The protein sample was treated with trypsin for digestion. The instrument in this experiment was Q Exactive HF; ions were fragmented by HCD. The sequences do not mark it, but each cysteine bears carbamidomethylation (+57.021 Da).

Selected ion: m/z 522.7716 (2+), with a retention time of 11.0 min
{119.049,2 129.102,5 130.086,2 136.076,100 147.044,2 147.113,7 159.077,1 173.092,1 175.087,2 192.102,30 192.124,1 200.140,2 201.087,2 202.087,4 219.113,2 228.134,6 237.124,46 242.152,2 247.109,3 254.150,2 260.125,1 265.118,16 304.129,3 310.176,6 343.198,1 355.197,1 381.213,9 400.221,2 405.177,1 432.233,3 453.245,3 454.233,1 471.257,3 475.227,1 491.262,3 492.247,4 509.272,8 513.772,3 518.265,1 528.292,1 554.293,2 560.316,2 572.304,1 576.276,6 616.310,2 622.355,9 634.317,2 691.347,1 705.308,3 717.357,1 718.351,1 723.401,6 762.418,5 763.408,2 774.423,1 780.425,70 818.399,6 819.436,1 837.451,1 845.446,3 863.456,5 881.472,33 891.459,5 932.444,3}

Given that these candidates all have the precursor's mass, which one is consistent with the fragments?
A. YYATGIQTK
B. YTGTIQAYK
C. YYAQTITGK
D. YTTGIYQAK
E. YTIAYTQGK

Select B (YTGTIQAYK). Ion matches (b and y): 2 for A, 9 for B, 2 for C, 6 for D and 4 for E.

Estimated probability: 99%
What each peak is: 147.113 is y1; 310.176 is y2; 381.213 is y3; 509.272 is y4; 622.355 is y5; 723.401 is y6; 780.425 is y7; 881.472 is y8; 265.118 is b2; 129.102 is y1-H2O; 130.086 is y1-NH3; 491.262 is y4-H2O; 492.247 is y4-NH3; 762.418 is y7-H2O; 863.456 is y8-H2O; 432.233 is y8-H2O++; 247.109 is b2-H2O; 304.129 is b3-H2O; 405.177 is b4-H2O; 518.265 is b5-H2O; 717.357 is b7-H2O; 237.124 is a2; 159.077 is int(TG); 242.152 is int(IQ); 260.125 is int(TGT); 343.198 is int(TIQ); 400.221 is int(GTIQ); 136.076 is immonium Y